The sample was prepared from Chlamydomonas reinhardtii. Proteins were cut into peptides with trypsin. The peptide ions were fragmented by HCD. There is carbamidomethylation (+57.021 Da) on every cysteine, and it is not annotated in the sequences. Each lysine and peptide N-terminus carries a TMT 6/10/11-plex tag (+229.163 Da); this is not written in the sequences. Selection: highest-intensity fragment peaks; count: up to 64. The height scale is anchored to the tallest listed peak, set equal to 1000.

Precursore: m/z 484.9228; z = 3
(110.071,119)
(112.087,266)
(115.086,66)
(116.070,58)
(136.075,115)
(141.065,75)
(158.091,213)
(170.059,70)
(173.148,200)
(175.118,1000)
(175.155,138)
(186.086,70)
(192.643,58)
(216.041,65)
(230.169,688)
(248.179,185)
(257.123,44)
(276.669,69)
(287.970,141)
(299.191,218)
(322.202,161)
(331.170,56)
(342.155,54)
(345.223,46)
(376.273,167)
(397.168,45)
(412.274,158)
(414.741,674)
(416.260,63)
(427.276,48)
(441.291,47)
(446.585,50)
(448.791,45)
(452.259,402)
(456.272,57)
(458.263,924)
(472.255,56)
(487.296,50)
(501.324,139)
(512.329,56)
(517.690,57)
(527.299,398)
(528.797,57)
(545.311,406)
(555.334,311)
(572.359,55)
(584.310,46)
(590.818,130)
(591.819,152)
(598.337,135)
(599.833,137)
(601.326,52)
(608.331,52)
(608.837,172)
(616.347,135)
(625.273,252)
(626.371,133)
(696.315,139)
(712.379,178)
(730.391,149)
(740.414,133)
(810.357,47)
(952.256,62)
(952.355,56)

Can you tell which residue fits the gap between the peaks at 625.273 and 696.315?
The gap amounts to 71.042; the matching residue is alanine (A) at residue mass 71.037.

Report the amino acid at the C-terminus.
R, that is, arginine.

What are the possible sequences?
S(ph)LDANAAGLRR (confidence 99%)

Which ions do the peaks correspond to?
175.118 = y1 | 501.324 = y4 | 572.359 = y5 | 322.202 = y6^2 | 414.741 = y8^2 | 472.255 = y9^2 | 528.797 = y10^2 | 397.168 = b1 | 625.273 = b3 | 696.315 = b4 | 810.357 = b5 | 158.091 = y1-17 | 427.276 = y3-17 | 555.334 = y5-17 | 626.371 = y6-17 | 740.414 = y7-17 | 412.274 = b2-98 | 527.299 = b3-98 | 598.337 = b4-98 | 712.379 = b5-98 | 452.259 = prec-98^3 | 186.086 = int. AN | 257.123 = int. ANA | 112.087 = imm(R-17) | 230.169 = tag ion

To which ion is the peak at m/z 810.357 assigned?
m/z 810.357 is labelled b5, which refers to the first 5 residues (SLDAN), charge 1+.

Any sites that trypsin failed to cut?
n = 1; after R10.

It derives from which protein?
EF-hand domain-containing protein (CHLRE_03g144607v5, A0A2K3DV58), residues 8 to 18.

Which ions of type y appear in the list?
y1, y4, y5, y6, y8, y9 and y10.